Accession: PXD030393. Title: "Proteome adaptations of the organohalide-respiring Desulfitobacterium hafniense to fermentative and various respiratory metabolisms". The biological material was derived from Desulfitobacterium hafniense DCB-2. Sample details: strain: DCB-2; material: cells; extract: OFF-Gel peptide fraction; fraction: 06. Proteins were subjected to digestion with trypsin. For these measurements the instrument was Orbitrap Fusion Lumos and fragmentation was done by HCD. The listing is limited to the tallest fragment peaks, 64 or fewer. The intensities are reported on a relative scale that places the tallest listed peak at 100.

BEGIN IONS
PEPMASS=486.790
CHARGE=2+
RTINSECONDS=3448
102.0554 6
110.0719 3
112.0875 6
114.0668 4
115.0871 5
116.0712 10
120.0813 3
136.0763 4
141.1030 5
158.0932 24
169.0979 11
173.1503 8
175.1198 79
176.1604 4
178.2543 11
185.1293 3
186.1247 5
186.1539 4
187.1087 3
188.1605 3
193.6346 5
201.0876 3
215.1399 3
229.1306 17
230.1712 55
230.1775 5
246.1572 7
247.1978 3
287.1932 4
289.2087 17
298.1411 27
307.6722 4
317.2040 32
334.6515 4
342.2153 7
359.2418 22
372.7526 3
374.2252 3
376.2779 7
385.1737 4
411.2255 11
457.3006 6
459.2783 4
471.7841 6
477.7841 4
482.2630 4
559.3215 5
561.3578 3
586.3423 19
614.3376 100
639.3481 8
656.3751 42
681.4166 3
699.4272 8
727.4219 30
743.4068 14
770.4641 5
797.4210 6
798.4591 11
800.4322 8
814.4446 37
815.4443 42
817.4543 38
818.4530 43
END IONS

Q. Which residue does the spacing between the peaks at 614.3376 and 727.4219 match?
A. The gap equals 113.0843 and corresponds to leucine or isoleucine (L/I), which has a residue mass of 113.0841.

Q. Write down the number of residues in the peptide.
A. Residues: 7.

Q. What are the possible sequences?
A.
1. (+229.16)-SPAELAR | 90%

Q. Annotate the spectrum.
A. 175.12 [y1]; 246.16 [y2]; 359.24 [y3]; 559.32 [y5]; 656.38 [y6]; 317.20 [b1]; 614.34 [b4]; 727.42 [b5]; 798.46 [b6]; 158.09 [y1-NH3]; 229.13 [y2-NH3]; 342.22 [y3-NH3]; 639.35 [y6-NH3]; 289.21 [a1]; 457.30 [a3]; 586.34 [a4]; 699.43 [a5]; 770.46 [a6]; 477.78 [p-H2O++]; 141.10 [int. PA-CO]; 169.10 [int. PA]; 185.13 [int. LA]; 201.09 [int. AE]; 298.14 [int. PAE]; 411.23 [int. PAEL]; 482.26 [int. PAELA]; 102.06 [E immonium]; 112.09 [R-NH3 immonium]; 230.17 [intact tag]

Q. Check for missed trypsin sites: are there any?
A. None.

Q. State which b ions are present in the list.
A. b1, b4, b5 and b6.

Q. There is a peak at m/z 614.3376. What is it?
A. The identity of the m/z 614.3376 peak is b4: the first 4 residues (SPAE), charge 1+.